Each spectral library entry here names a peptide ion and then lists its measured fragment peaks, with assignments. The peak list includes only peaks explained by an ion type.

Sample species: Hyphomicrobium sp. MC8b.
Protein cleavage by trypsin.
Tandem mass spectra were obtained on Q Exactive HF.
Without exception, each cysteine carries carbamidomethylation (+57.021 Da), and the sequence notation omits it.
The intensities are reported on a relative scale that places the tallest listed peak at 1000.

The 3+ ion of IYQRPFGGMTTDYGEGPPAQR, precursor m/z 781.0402
pk 175.119 244 [y1]
pk 244.093 36 [internal-GEG]
pk 249.159 254 [a2]
pk 277.155 39 [b2]
pk 284.663 149 [y5++]
pk 292.128 37 [internal-YQ]
pk 303.178 88 [y2]
pk 374.216 89 [y3]
pk 471.267 362 [y4]
pk 551.294 80 [y5-NH3]
pk 561.317 151 [b4]
pk 568.321 557 [y5]
pk 608.314 92 [y6-NH3]
pk 625.341 1000 [y6]
pk 754.385 234 [y7]
pk 811.406 757 [y8]
pk 919.477 159 [b8]
pk 974.467 386 [y9]
pk 1022.521 242 [a9]
pk 1050.521 208 [b9]
pk 1089.499 190 [y10]
pk 1123.570 102 [a10]
pk 1151.562 72 [b10]
pk 1190.544 135 [y11]
pk 1367.640 447 [b12]
Match probability: 99%

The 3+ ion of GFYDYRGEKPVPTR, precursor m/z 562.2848
pk 120.081 1000 [imm F]
pk 136.076 715 [imm Y]
pk 158.092 80 [y1-NH3]
pk 169.133 188 [internal-PV-CO]
pk 171.112 33 [internal-PT-CO]
pk 175.119 347 [y1]
pk 177.102 717 [a2]
pk 197.128 38 [internal-PV]
pk 199.107 39 [internal-PT]
pk 356.193 176 [y3-NH3]
pk 373.219 523 [y3]
pk 472.286 85 [y4]
pk 506.233 32 [internal-YRGE]
pk 569.341 413 [y5]
pk 593.315 92 [y10-NH3++]
pk 601.835 611 [y10++]
pk 659.348 170 [y11++]
pk 697.431 35 [y6]
pk 732.361 41 [y12-NH3++]
pk 740.882 153 [y12++]
pk 883.491 104 [y8]
pk 1116.503 35 [b9]
Match probability: 99%